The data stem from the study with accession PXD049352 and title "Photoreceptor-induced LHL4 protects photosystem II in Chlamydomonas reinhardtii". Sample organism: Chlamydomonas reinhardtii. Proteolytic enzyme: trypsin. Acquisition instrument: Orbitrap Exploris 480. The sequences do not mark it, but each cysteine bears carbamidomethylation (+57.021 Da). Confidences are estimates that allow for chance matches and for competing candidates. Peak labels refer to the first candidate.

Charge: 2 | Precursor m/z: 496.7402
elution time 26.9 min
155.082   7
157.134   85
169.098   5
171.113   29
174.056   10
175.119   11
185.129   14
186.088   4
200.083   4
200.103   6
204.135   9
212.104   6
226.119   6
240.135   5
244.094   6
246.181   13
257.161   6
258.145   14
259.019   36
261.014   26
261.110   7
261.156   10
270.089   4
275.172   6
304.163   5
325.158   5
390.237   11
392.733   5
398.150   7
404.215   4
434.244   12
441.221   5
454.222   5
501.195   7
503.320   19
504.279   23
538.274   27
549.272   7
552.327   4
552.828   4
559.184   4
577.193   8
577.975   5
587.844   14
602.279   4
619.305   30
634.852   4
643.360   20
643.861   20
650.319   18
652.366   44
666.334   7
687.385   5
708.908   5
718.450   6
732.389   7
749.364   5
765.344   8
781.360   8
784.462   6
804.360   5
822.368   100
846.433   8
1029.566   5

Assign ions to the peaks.
246.181 is y2+, 434.244 is y4+, 549.272 is y5+, 650.319 is y6+, 765.344 is y7+, 822.368 is y8+, 171.113 is b2+, 804.360 is y8-H2O+

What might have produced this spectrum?
AVGDTDGMVK
ID confidence: high
Other possibilities: none in contention